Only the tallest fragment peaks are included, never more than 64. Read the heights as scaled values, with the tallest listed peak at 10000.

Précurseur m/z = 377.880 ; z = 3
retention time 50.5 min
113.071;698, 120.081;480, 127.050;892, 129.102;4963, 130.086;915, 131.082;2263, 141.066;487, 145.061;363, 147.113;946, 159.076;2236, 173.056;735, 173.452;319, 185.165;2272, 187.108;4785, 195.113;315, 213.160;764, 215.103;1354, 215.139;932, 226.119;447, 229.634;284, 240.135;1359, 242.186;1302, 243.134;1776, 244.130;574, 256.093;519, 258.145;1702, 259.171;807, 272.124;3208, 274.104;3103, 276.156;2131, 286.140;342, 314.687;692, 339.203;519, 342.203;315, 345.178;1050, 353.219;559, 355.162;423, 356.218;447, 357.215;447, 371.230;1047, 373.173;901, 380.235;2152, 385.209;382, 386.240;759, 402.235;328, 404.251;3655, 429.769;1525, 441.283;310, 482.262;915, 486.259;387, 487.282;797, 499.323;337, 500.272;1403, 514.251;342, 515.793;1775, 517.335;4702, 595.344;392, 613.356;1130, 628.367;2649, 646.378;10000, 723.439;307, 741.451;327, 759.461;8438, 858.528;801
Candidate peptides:
#1 TGDVIEIKEK (99%)
Modified residues: none; Formula: C49H86N12O18; Calculated monoisotopic mass: 1130.6183 Da; Intensity explained: 88%; Cleavages seen: 9 of 9; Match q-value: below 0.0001; From protein: Small ribosomal subunit protein uS4 (rpsD, C0CVG0); Species: [Clostridium] asparagiforme; Measured neutral mass: 1130.618 Da; Order taken from the database: none
Fragment matches: 646.378 (y5) | 759.461 (y6) | 129.102 (y1-H2O) | 187.108 (int. DV-CO) | 517.335 (y4) | 404.251 (y3) | 272.124 (int. GDV) | 274.104 (b3) | 628.367 (y5-H2O) | 185.165 (int. VI-CO) | 131.082 (a2) | 159.076 (b2) | 380.235 (y6++) | 276.156 (y2) | 243.134 (int. IE) | 515.793 (y9++) | 258.145 (y2-H2O) | 429.769 (y7++) | 500.272 (int. EIKE) | 215.103 (int. DV) | 242.186 (int. IK) | 345.178 (a4) | 371.230 (y6-H2O++) | 147.113 (y1) | 215.139 (int. IE-CO) | 130.086 (y1-NH3) | 373.173 (b4) | 259.171 (y4++) | 858.528 (y7) | 487.282 (y8++) | 213.160 (int. VI) | 386.240 (y3-H2O) | 173.056 (int. GD) | 314.687 (y5-H2O++) | 256.093 (b3-H2O) | 141.066 (b2-H2O) | 356.218 (int. IEI) | 355.162 (b4-H2O) | 486.259 (b5) | 385.209 (int. GDVI) | 145.061 (int. GD-CO) | 499.323 (y4-H2O) | 741.451 (y6-H2O) | 342.203 (int. VIE)

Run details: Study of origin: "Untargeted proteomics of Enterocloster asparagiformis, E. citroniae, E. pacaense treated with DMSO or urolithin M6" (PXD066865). Recorded for this sample: material: cell lysate; treatment: vehicle (DMSO); time: 4 h. Proteins were proteolysed with trypsin. Instrument used: Orbitrap Fusion.